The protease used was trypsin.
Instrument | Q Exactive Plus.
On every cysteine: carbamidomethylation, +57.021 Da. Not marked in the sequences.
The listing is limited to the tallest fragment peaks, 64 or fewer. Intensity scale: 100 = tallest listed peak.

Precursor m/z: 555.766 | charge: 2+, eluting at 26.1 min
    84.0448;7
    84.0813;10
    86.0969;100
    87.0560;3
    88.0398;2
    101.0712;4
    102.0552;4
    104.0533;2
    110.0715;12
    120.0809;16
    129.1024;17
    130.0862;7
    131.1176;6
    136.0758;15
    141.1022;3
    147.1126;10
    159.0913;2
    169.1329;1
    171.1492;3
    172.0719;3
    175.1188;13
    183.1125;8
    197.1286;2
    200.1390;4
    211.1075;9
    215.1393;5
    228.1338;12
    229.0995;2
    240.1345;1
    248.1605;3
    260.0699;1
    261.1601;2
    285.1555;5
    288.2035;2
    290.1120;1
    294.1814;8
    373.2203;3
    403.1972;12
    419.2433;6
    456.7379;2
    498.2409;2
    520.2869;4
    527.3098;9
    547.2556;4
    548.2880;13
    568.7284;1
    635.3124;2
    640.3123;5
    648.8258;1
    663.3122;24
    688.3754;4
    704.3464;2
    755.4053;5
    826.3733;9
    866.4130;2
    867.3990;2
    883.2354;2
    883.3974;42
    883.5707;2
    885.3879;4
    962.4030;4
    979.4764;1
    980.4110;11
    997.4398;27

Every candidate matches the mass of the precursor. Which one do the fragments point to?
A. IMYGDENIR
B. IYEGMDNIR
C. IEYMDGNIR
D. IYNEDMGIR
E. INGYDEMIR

Answer: E (INGYDEMIR). Totals of matched b and y ions: 4 for A, 3 for B, 3 for C, 3 for D and 10 for E.

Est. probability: 0.99
Labelled peaks:
* 175.1188 = y1
* 288.2035 = y2
* 419.2433 = y3
* 548.2880 = y4
* 663.3122 = y5
* 826.3733 = y6
* 883.3974 = y7
* 997.4398 = y8
* 228.1338 = b2
* 285.1555 = b3
* 980.4110 = y8-NH3
* 211.1075 = b2-NH3
* 200.1390 = a2
* 547.2556 = p-NH3++
* 172.0719 = int NG
* 84.0448 = imm E-H2O
* 86.0969 = imm L/I
* 87.0560 = imm N
* 88.0398 = imm D
* 102.0552 = imm E
* 104.0533 = imm M
* 136.0758 = imm Y